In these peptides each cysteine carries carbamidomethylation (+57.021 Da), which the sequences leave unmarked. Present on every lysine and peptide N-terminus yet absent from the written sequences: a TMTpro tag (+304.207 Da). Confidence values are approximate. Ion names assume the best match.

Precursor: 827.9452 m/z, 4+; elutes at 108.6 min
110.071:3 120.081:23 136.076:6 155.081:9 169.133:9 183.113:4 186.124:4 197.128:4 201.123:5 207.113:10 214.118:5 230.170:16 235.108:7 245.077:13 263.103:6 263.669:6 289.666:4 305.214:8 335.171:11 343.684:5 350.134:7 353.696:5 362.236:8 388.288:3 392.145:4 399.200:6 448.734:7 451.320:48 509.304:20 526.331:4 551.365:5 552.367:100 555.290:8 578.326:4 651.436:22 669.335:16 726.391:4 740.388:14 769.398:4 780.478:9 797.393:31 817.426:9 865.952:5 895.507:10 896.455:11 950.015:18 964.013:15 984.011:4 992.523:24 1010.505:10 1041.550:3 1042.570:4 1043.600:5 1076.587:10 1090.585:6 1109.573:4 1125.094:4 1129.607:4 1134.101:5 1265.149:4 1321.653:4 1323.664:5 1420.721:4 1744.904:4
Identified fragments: immonium F (120.081) | int(PG) (155.081) | int(PV-CO) (169.133) | int(VT-H2O) (183.113) | int(VN-CO) (186.124) | int(PV) (197.128) | int(VT) (201.123) | int(SF-CO) (207.113) | int(VN) (214.118) | int(SF) (235.108) | int(DE) (245.077) | int(FD) (263.103) | tag ion (305.214) | int(SFD) (350.134) | b1 (362.236) | int(FDE) (392.145) | y1 (451.320) | b2 (509.304) | y2 (552.367) | y3 (651.436) | b3 (669.335) | b10++ (740.388) | a4 (769.398) | y4 (780.478) | b4 (797.393) | b12++ (817.426) | b13++ (865.952) | y5 (895.507) | b5 (896.455) | b15++ (964.013) | b16-NH3++ (984.011) | b16++ (992.523) | b6 (1010.505) | y6 (1042.570) | b18++ (1090.585) | b7 (1109.573) | b19-H2O++ (1125.094) | y7 (1129.607) | b19++ (1134.101) | b21++ (1265.149) | b9 (1323.664) | b24-H2O++ (1420.721)
Call: GFCQVNVVDRPGPPVGPVSFDEVTK
P(correct): 99%
Chemical formula: C136[13C]14H236N34[15N]4O43S
Precursor error: -0.1 ppm
Backbone bonds with an ion: 20 of 24
Organism: Homo sapiens

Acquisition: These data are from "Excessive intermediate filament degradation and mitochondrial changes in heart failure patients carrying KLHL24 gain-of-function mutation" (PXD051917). Sample origin: Homo sapiens. The study asks how a gain-of-function mutation in the ubiquitin ligase adaptor KLHL24 causes heart failure. It compares patient-derived induced pluripotent stem cell cardiomyocytes carrying the mutation with gene-repaired isogenic controls by TMT proteomics, and patient left ventricle tissue with control tissue by label-free proteomics. Digestion: trypsin. Spectra were acquired by HCD fragmentation; the instrument was Orbitrap Exploris 480.